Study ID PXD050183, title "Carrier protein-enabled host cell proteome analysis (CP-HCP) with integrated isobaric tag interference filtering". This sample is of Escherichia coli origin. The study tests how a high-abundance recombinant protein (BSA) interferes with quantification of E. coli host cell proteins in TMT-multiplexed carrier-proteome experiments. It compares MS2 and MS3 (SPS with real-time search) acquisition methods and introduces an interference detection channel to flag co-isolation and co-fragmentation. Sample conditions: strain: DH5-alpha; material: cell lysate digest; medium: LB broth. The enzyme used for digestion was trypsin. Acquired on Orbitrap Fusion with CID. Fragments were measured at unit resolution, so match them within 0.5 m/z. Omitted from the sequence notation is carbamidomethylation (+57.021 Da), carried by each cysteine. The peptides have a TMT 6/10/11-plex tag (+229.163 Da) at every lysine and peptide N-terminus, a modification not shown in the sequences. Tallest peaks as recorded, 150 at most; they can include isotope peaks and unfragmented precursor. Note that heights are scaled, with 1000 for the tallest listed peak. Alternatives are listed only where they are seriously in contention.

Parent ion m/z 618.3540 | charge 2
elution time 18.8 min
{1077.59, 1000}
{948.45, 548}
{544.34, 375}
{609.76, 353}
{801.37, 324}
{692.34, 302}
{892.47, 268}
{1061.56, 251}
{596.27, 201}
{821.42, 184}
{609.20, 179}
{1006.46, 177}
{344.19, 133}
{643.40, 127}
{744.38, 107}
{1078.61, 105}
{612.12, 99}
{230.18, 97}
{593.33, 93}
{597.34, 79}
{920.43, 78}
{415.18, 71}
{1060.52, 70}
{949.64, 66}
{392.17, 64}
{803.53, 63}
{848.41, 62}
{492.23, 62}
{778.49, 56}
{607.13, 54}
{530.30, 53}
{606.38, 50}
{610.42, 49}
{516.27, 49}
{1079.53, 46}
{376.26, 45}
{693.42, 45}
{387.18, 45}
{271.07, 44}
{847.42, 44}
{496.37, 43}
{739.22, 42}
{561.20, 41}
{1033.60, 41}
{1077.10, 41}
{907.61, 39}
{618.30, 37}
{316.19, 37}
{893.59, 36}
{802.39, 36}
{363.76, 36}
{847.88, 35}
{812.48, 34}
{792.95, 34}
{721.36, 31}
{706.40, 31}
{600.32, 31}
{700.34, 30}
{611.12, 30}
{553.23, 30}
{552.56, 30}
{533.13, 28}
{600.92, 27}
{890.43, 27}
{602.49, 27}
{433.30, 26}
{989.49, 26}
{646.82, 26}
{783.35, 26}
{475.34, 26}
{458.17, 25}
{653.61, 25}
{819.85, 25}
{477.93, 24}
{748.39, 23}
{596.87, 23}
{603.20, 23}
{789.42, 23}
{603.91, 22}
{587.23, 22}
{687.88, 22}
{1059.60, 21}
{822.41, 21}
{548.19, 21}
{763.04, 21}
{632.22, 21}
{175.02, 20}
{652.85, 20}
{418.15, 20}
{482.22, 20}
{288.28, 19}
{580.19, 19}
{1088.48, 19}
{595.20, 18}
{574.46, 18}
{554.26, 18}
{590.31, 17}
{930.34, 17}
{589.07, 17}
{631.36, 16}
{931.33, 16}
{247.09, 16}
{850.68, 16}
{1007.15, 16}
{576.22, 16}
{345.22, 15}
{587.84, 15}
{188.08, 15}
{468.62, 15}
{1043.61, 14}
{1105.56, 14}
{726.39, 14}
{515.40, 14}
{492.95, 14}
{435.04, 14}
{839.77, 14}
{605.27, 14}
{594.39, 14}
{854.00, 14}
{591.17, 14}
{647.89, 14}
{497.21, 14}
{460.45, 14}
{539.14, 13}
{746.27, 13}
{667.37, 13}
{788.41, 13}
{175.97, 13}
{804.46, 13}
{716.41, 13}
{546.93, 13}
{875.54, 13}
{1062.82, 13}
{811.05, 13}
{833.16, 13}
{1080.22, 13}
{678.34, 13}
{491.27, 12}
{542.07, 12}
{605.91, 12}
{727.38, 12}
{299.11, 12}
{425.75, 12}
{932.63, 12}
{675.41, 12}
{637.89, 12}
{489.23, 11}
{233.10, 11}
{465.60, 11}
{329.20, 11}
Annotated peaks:
175.02 y1
492.23 y4
593.33 y5
692.34 y6
821.42 y7
892.47 y8
344.19 b1
415.18 b2
544.34 b3
643.40 b4
744.38 b5
801.37 b6
948.45 b7
1061.56 b8
783.35 b6-H2O
316.19 a1
387.18 a2
516.27 a3
1033.60 a8
609.76 p-H2O++
594.39 y5 isotope
693.42 y6 isotope
802.39 b6 isotope
822.41 y7 isotope
893.59 y8 isotope
949.64 b7 isotope
Peptide: NAEVTGFIR
Est. probability: 99%
Runners-up: nothing close
Mods: only the fixed ones | Molecular formula: C52[13C]4H91N14[15N]O16 | Monoisotopic mass: 1234.6873 Da | Matched intensity: 43% | Backbone bonds with an ion: 8 of 8 | Protein's organism: Escherichia coli | Precursor neutral mass: 1234.693 Da | Termini: one end was not made by the enzyme